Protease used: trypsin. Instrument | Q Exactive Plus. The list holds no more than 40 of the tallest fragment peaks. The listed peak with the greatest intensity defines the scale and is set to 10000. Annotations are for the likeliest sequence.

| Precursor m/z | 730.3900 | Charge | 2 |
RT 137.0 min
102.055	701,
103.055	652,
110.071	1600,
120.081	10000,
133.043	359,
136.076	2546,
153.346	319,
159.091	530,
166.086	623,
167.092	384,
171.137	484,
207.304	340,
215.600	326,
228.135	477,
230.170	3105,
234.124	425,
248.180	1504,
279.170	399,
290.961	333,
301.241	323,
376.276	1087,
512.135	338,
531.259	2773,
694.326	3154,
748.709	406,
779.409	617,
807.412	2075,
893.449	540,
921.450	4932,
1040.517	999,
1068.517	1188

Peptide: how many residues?
Its length is 10 residues.

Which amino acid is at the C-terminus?
Residue: phenylalanine (F).

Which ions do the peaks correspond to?
120.081 Imm-F | 921.450 b6 | 694.326 b4 | 230.170 intact tag | 531.259 b3 | 136.076 Imm-Y | 807.412 b5 | 1068.517 b7 | 1040.517 a7 | 102.055 Imm-E | 166.086 y1 | 779.409 a5 | 893.449 a6 | 228.135 LN internal | 279.170 y2

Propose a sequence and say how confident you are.
[+229.1629]-GEDYLNFILF (confident, 99%)